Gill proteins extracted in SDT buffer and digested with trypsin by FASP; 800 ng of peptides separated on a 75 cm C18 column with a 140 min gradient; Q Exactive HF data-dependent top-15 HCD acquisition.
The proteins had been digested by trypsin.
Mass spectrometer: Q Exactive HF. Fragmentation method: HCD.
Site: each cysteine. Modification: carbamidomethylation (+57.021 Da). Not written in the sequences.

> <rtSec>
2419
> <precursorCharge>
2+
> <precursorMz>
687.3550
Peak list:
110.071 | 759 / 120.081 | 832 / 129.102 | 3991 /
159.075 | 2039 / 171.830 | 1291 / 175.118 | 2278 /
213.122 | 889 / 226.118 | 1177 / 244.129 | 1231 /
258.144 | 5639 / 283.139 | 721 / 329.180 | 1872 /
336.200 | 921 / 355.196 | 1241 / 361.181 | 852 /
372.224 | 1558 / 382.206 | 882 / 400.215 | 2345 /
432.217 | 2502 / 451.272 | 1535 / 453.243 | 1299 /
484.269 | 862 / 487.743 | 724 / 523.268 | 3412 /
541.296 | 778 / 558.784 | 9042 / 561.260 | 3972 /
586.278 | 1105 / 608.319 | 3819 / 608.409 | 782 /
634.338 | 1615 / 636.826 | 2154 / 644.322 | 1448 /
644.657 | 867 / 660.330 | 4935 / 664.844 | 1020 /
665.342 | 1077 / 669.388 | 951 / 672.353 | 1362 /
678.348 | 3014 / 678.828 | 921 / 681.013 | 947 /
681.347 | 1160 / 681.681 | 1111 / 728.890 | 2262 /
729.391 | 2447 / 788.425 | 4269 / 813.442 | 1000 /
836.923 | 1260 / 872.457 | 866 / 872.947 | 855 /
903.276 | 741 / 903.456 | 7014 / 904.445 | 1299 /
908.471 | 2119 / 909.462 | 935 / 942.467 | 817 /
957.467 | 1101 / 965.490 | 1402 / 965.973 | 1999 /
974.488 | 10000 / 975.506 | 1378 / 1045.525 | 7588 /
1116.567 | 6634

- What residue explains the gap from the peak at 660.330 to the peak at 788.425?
  The match is lysine (K): gap 128.095, residue mass 128.095.

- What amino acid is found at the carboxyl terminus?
  It is arginine (R).

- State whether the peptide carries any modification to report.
  None.

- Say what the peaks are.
  y1 = 175.118; y3 = 361.181; y4 = 432.217; y5 = 561.260; y6 = 660.330; y7 = 788.425; y8 = 903.456; y9 = 974.488; y9++ = 487.743; y10 = 1045.525; y10++ = 523.268; y11 = 1116.567; y11++ = 558.784; y12++ = 608.319; y13++ = 636.826; b2 = 159.075; b3 = 258.144; b4 = 329.180; b5 = 400.215; b7 = 586.278; b9 = 813.442; y9-NH3 = 957.467; b5-H2O = 382.206; b6-H2O = 453.243; a5 = 372.224; p-H2O++ = 678.348; p-NH3++ = 678.828; int DK = 244.129

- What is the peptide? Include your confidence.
  TGVAAADKVEAGER
Assignment confidence: 99%

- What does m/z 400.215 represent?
  m/z 400.215, ion b5, the first 5 residues (TGVAA), charge 1+.

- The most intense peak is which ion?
  At m/z 974.488: y9, corresponding to the last 9 residues (ADKVEAGER), charge 1+.